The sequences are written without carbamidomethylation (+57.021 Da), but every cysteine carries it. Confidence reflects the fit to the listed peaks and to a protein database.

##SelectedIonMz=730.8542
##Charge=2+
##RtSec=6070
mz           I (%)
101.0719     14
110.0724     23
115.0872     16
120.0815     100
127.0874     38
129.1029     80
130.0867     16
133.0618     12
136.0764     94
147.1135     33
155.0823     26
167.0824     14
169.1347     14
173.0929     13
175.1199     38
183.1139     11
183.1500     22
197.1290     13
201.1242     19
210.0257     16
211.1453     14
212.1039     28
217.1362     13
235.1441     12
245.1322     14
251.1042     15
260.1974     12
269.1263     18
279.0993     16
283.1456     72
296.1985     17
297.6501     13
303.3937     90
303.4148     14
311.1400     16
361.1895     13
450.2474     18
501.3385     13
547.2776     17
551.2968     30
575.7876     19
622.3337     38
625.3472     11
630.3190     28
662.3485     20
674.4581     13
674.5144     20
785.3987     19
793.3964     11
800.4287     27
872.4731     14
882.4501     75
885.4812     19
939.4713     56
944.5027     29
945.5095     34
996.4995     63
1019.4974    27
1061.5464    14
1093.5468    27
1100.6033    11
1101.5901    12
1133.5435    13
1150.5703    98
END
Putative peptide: FYGPGGPYATFAGR
Certainty: very high, 99%
Close rivals: none
Modified residues: none; Formula: C70H93N17O18; Monoisotopic mass: 1459.6884 Da; Precursor error: +3.7 ppm; Cleavages seen: 10 of 13; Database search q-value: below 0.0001; Protein: LD12946p (MSBP, Q9VXM4); Protein positions: 117-130; Protein's organism: Drosophila melanogaster; Order taken from the database: F1-Y2, F11-G13
Matched peaks:
120.0815,Imm-F
1150.5703,y(12)
136.0764,Imm-Y
882.4501,y(8)
283.1456,a(2)
996.4995,y(10)
939.4713,y(9)
175.1199,y(1)
622.3337,y(6)
127.0874,internal-GP-CO
551.2968,y(5)
212.1039,internal-GPG
1093.5468,y(11)
155.0823,internal-GP
785.3987,y(7)
575.7876,y(12)(2+)
269.1263,internal-GPGG
450.2474,y(4)
547.2776,y(11)(2+)
311.1400,b(2)
173.0929,internal-AT
1133.5435,y(12)-NH3

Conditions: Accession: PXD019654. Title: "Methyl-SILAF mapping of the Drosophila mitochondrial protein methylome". Sampled organism(s): Drosophila melanogaster. The digestion used trypsin. Fragmentation was carried out by HCD.